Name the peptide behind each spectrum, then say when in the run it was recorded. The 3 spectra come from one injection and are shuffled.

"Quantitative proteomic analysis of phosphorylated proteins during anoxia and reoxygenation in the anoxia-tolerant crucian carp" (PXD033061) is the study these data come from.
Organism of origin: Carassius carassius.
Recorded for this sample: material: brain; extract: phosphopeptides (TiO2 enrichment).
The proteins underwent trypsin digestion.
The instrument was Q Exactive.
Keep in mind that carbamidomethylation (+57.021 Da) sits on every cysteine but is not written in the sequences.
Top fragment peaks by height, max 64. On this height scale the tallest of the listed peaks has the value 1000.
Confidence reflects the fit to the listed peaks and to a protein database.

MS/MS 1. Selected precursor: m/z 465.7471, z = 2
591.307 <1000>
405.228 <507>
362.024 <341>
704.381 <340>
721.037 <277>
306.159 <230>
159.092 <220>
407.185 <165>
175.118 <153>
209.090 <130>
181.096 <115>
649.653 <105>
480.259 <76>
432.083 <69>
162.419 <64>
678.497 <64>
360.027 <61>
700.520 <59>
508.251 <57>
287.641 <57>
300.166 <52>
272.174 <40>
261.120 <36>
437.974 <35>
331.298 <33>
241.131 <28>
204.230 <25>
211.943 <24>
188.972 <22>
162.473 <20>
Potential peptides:
1) EPIWVMR (0.99)
Peak assignments:
591.31: y4
405.23: y3
306.16: y2
159.09: imm. W
175.12: y1
209.09: b2-H2O
508.25: b4-H2O
287.64: y4-NH3²⁺
Retention time: 80.1 min

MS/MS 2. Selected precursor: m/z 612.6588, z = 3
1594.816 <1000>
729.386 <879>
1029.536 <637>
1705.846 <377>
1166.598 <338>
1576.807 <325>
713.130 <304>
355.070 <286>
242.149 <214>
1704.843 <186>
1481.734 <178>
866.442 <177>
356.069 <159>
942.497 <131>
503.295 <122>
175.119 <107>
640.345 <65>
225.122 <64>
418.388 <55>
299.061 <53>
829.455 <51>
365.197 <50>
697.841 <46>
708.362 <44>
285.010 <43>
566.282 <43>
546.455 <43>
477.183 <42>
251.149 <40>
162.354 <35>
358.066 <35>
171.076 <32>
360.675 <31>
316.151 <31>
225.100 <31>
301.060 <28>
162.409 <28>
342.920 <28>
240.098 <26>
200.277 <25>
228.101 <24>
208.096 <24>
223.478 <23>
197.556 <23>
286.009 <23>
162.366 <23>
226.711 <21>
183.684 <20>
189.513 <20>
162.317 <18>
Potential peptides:
1) IQLSDLHSNVPEQVTR (0.99)
Peak assignments:
1594.82: y14
729.39: y6
1029.54: y9
1705.85: y15-NH3
1166.60: y10
1576.81: y14-H2O
242.15: b2
1704.84: y15-H2O
1481.73: y13
942.50: y8
503.30: y4
175.12: y1
640.35: y11²⁺
225.12: b2-NH3
365.20: y6²⁺
251.15: internal-LH
316.15: internal-LSD
225.10: internal-HS
Retention time: 67.7 min

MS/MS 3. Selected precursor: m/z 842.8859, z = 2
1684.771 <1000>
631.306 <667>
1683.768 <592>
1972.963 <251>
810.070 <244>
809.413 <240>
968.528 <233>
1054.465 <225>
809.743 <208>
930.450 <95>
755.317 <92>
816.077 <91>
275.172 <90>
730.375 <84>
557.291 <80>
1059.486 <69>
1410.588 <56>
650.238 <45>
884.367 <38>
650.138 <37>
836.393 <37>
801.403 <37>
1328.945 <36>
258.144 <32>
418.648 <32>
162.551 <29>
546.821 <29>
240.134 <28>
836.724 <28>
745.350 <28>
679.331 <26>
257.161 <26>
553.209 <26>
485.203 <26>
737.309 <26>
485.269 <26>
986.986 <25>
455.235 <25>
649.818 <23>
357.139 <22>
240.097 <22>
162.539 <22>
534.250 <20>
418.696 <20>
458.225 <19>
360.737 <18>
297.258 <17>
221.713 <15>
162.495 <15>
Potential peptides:
1) (pyro)-QQEEKEEAVPSGDQK (0.99)
Peak assignments:
631.31: y6
1054.47: b9
930.45: y9
755.32: b6
275.17: y2
730.38: y7
1059.49: y10
1410.59: b13
884.37: b7
801.40: y8
258.14: y2-NH3
257.16: y2-H2O
737.31: b6-H2O
649.82: y12-H2O²⁺
357.14: internal-PSGD
240.10: b2
534.25: y5
458.23: internal-KEEA
Retention time: 20.2 min